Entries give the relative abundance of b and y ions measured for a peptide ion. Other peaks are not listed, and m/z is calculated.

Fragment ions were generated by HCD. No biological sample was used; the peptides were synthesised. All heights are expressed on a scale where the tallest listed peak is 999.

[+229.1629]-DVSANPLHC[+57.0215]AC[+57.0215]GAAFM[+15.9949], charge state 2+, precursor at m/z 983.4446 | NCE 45
166.0532 170 y1
313.1216 80 y2
345.1971 330 b1
444.2656 140 b2
531.2976 240 b3
532.2903 130 b8^2
602.3347 310 b4
612.3057 100 b9^2
647.8242 50 b10^2
716.3776 999 b5
756.3503 30 b12^2
791.8688 10 b13^2
813.4304 200 b6
926.5145 300 b7
1063.5734 20 b8

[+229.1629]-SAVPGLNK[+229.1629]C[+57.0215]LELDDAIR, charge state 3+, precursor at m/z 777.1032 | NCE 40
175.1190 589 y1
288.2030 50 y2
317.2022 350 b1
359.2401 749 y3
388.2393 999 b2
474.2671 519 y4
487.3078 829 b3
584.3605 20 b4
589.2940 60 y5
613.3871 90 b8^2
641.3820 140 b5
693.4024 90 b9^2
702.3781 140 y6
731.4003 30 y10^2
749.9445 40 b10^2
754.4661 60 b6
788.4218 40 y11^2
814.4658 90 b11^2
831.4207 70 y7
844.9637 30 y12^2
868.5090 40 b7
871.0078 10 b12^2
873.4745 30 y13^2
922.0009 250 y14^2
928.5212 50 b13^2
944.5048 80 y8
971.5351 20 y15^2
986.0347 110 b14^2
1007.0536 10 y16^2
1021.5533 30 b15^2
1078.0953 30 b16^2
1104.5354 110 y9
1575.8362 20 y11
1842.9945 30 y14

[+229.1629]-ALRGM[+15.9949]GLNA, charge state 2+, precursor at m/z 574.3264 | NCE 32
204.0979 850 y2
301.2073 283 b1
314.2106 149 b4^2
317.1819 45 y3
374.2034 45 y4
387.7283 104 b5^2
414.2914 164 b2
416.2390 149 b6^2
472.7811 418 b7^2
529.8026 999 b8^2
570.3925 134 b3
578.2603 30 y6
627.4139 30 b4
944.5549 60 b7

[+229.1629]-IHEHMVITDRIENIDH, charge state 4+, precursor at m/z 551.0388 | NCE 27
156.0768 999 y1
240.6602 30 b2^2
271.1037 182 y2
305.1815 61 b3^2
343.2543 61 b1
373.7110 969 b4^2
439.2312 363 b5^2
448.7329 91 y7^2
480.3132 182 b2
487.9326 61 b10^3
488.7654 272 b6^2
498.2307 61 y4
531.5999 333 y13^3
545.3074 182 b7^2
556.7702 91 y9^2
574.6140 61 y14^3
606.6558 151 b13^3
609.3558 333 b3
613.3122 242 y10^2
644.3505 61 b14^3
653.3448 61 b9^2
662.8464 363 y11^2
682.6929 424 b15^3
728.3666 333 y12^2
746.4147 91 b4
909.4801 61 b13^2

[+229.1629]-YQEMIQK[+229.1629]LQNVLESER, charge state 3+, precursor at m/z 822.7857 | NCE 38
175.1190 999 y1
304.1616 80 y2
391.1936 659 y3
393.2336 559 b1
520.2361 190 y4
521.2921 410 b2
633.3203 300 y5
650.3347 849 b3
690.3915 669 b7^2
722.9197 140 y10^2
732.3887 210 y6
746.9335 330 b8^2
781.3752 749 b4
786.9490 140 y11^2
810.9628 350 b9^2
843.4910 140 y12^2
846.4316 330 y7
867.9843 729 b10^2
894.4592 450 b5
909.0112 240 y13^2
917.5185 300 b11^2
973.5325 150 y14^2
974.0605 240 b12^2
974.4902 430 y8
1022.5178 280 b6
1037.5619 220 y15^2
1038.5818 200 b13^2
1082.0978 30 b14^2
1087.5742 430 y9
1146.6191 320 b15^2
1379.7758 20 b7
1444.8322 130 y10
1492.8597 20 b8
1572.8907 100 y11
1685.9747 40 y12
1817.0153 30 y13

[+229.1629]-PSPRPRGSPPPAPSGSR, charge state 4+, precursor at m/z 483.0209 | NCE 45
175.1190 789 y1
252.1323 120 y5^2
262.1510 60 y2
307.5258 110 b6^3
319.1725 150 y3
326.5329 70 b7^3
334.2081 190 b4^2
355.5436 90 b8^3
387.8945 470 b9^3
406.2045 569 y4
414.2550 390 b2
420.2455 669 b10^3
503.2572 999 y5
511.3078 60 b3
574.2944 270 y6
671.3471 420 y7
768.3999 70 y8

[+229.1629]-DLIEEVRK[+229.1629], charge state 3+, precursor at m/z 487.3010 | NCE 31
266.6920 10 y2^2
316.2263 999 y3^2
345.1971 70 b1
376.2757 100 y1
380.7476 190 y4^2
445.2689 10 y5^2
458.2812 100 b2
501.8109 20 y6^2
542.8137 30 b7^2
558.3529 120 y7^2
571.3653 100 b3
700.4079 130 b4
829.4504 190 b5

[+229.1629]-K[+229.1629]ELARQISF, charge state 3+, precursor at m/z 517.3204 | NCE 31
166.0863 800 y1
253.1183 800 y2
294.2177 285 b1^2
358.7390 857 b2^2
415.2810 400 b3^2
450.7996 485 b4^2
528.8502 999 b5^2
592.8794 200 b6^2
649.4214 228 b7^2
650.3621 29 y5
692.9374 228 b8^2
721.3992 200 y6
834.4832 371 y7
963.5258 257 y8

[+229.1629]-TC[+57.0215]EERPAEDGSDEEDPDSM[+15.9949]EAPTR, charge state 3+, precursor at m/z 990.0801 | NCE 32
175.1190 20 y1
331.2179 10 b1
373.2194 40 y3
444.2565 100 y4
453.2211 60 b5^2
510.2267 20 y9^2
537.2660 20 b7^2
573.2991 10 y5
601.7873 50 b8^2
620.2911 50 b3
659.3008 539 b9^2
687.8115 10 b10^2
731.3275 10 b11^2
749.3337 30 b4
788.8410 300 b12^2
807.3665 90 y7
853.3623 70 b13^2
917.8835 80 b14^2
975.3970 999 b15^2
1019.4462 250 y9
1081.4369 210 b17^2
1134.4731 20 y10
1174.9746 30 y21^2
1262.9919 30 b20^2
1263.5157 40 y11
1298.5105 20 b21^2
1317.5942 20 b9
1392.5583 30 y12
1651.6388 50 y15

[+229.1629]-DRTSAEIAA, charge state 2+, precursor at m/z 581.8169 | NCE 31
161.0921 190 y2
274.1761 20 y3
345.1971 80 b1
380.7112 40 b5^2
445.2325 889 b6^2
501.7745 749 b7^2
537.2931 999 b8^2
818.4366 20 y8
889.4577 90 b6
1002.5417 60 b7

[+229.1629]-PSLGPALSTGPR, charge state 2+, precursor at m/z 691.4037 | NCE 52
175.1190 430 y1
272.1717 210 y2
327.2230 70 b1
329.1932 260 y3
351.2007 100 y7^2
414.2550 779 b2
430.2408 90 y4
517.2729 140 y5
527.3391 350 b3
584.3605 999 b4
630.3569 50 y6
681.4133 70 b5
752.4504 330 b6
855.4683 60 y9
968.5524 70 y10

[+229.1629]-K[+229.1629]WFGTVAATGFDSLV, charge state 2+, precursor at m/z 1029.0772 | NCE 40
231.1703 60 y2
587.4281 320 b1
624.8789 999 b7^2
660.3975 410 b8^2
710.9213 110 b9^2
739.4320 100 b10^2
773.5074 110 b2
812.9662 20 b11^2
870.4797 90 b12^2
920.5758 110 b3
977.5973 90 b4
1078.6450 200 b5
1177.7134 140 b6
1248.7505 150 b7
1319.7876 60 b8
1420.8353 20 b9

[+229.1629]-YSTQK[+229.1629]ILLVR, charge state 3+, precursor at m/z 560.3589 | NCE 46
175.1190 999 y1
274.1874 90 y2
387.2714 90 y3
393.2336 170 b1
480.2656 120 b2
485.8524 20 y6^2
500.3555 120 y4
533.8185 799 b5^2
549.8817 30 y7^2
581.3132 140 b3
590.3605 370 b6^2
600.4055 40 y8^2
613.4396 90 y5
643.9215 60 y9^2
646.9026 150 b7^2
703.4446 30 b8^2
709.3718 160 b4

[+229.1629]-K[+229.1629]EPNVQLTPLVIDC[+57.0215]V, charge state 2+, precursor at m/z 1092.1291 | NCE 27
278.1169 97 y2
393.1439 49 y3
506.2279 73 y4
587.4281 49 b1
605.2963 73 y5
634.3923 171 b7^2
684.9162 779 b8^2
716.4707 122 b2
733.4426 24 b9^2
789.9846 707 b10^2
815.4332 512 y7
839.5188 999 b11^2
896.0609 439 b12^2
916.4808 97 y8
927.5664 24 b4
953.5743 487 b13^2
1026.6348 97 b5
1033.5896 146 b14^2
1154.6934 73 b6
1267.7775 171 b7
1368.8251 390 b8
1578.9619 49 b10